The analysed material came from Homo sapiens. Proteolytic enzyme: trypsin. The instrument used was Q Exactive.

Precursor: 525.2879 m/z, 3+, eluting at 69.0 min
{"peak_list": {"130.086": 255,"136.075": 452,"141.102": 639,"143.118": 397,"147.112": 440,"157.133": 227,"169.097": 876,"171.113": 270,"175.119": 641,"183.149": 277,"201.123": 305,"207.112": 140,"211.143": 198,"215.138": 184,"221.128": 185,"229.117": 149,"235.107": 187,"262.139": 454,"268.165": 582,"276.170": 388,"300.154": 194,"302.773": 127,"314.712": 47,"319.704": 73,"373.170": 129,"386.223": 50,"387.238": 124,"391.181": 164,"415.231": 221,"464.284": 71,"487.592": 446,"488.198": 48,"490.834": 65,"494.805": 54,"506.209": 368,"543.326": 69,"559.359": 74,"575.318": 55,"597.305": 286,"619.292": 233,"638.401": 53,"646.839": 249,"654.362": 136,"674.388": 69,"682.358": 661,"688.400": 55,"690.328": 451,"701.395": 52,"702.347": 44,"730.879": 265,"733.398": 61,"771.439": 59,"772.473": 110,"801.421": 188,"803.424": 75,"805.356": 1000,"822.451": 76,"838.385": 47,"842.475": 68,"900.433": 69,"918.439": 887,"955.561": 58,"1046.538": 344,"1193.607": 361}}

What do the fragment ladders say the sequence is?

The uncharged mass of the precursor at m/z 525.2879 (3+) is 1572.842 Da.

y series from the C-terminal end, starting value H2O + H+ (19.018):
y1 147.112: +128.094 = K
y2 262.139: +115.027 = a mass that would fit D
y3 391.181: +129.042 = E
y4 506.209: +115.028 = a mass that would fit D
y5 619.292: +113.083 = L/I
y6 690.328: +71.036 = A
y7 805.356: +115.028 = D
y8 918.439: +113.083 = L/I
y9 1046.538: +128.099 = K
y10 1193.607: +147.069 = F
Last y ion to whole peptide (MH+): 380.24 = an unassigned stretch

From a start of one proton (1.007), the b ions read from the N-terminal end:
b2 211.143: +210.136 = a gap, perhaps L/I + P
b? 955.561: +744.418 = an unassigned stretch

Given the precursor mass, the b ion at 211.143 and the y ion at 1193.607 break bonds that are 170.11 apart: a gap, perhaps A + V, or G + L/I

That gives <gap 210.136><gap 170.11>FKLDAL<gap 115.028>E<gap 115.027>K; these steps do not settle the rest. Read L as L or I.

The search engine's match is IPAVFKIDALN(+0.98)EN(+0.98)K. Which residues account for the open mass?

210.136 Da is IP, whose residues add up to 210.137.
170.11 Da is AV, whose residues add up to 170.106.
115.028 Da is N(+0.98), whose residues add up to 115.027.
115.027 Da is N(+0.98), whose residues add up to 115.027.
Calculated mass 1572.840 Da; observed 1572.842 Da.

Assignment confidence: near certain
What each peak is:
805.356	y7
918.439	y8
169.097	internal PA
682.358	y12²⁺
141.102	internal PA-CO
268.165	internal PAV
262.139	y2
690.328	y6
487.592	y13³⁺
147.112	y1
143.118	internal AV-CO
276.170	internal FK
506.209	y4
1193.607	y10
1046.538	y9
201.123	internal ID-CO
597.305	y10²⁺
183.149	a2
171.113	internal AV
730.879	y13²⁺
130.086	y1-NH3
646.839	y11²⁺
619.292	y5
415.231	internal PAVF
211.143	b2
300.154	internal IDA
391.181	y3
229.117	internal ID
373.170	y3-H2O
319.704	b6-H2O²⁺
900.433	y8-H2O
543.326	internal PAVFK
955.561	b9
638.401	b6-H2O
488.198	y4-H2O